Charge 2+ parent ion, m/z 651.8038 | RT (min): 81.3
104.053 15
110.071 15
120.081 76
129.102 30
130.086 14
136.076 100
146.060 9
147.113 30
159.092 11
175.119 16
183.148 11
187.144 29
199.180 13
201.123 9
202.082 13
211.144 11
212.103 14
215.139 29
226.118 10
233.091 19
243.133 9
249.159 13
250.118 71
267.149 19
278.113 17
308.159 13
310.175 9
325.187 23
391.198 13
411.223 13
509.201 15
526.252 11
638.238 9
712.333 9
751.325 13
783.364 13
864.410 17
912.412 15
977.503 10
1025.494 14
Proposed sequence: NYLEAWDTYK (prob. 0.99)
Formula: C61H83N13O19 | Error: +0.2 ppm | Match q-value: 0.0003 | Order taken from the database: N1-Y2
Labelled peaks: y1-H2O (129.102), y1-NH3 (130.086), Imm-Y (136.076), y1 (147.113), Imm-W (159.092), int(LE-CO) (215.139), int(LE) (243.133), a2 (250.118), b2 (278.113), y2 (310.175), b3 (391.198), y3 (411.223), y4 (526.252), y5 (712.333), y6 (783.364), y7 (912.412), y8 (1025.494)

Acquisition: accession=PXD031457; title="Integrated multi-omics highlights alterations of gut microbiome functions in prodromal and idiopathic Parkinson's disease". Conditions of this sample: organism: human gut metagenome; material: feces. Proteins were digested with trypsin. Instrument: Q Exactive HF.